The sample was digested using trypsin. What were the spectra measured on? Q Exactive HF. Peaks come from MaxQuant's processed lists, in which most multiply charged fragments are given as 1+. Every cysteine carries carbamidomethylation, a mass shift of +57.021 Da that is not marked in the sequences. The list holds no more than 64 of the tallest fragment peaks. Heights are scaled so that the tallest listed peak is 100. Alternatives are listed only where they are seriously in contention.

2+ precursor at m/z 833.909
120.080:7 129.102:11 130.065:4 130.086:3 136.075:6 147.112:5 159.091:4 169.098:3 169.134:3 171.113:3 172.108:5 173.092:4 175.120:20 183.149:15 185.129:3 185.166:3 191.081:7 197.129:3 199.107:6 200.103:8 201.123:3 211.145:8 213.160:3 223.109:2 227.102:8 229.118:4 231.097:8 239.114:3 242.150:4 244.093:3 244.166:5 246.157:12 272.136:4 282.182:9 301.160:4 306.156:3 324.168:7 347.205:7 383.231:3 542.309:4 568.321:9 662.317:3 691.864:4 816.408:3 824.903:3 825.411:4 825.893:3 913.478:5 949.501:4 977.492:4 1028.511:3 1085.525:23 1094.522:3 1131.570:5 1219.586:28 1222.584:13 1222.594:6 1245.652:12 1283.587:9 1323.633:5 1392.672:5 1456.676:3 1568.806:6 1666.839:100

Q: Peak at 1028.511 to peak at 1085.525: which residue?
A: The observed gap, 57.014, agrees with the residue mass of glycine (G), 57.021.

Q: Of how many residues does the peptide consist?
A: Residue count: 14.

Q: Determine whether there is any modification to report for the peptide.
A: The answer is no.

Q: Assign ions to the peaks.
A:
175.12: y1+
913.48: y7+
1028.51: y8+
1085.53: y9+
1222.58: y10+
1323.63: y11+
662.32: y11++
231.10: b2+
824.90: p-H2O++
136.08: immonium Y
825.41: p-H2O++ M+1

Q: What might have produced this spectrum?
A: TELTHGDEYGYLLR (confidence 0.99)

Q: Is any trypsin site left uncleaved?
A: There are none.

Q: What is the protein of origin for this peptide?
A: peptidoglycan glycosyltransferase (mrdB, A0ABY3Z796), residues 62 to 75.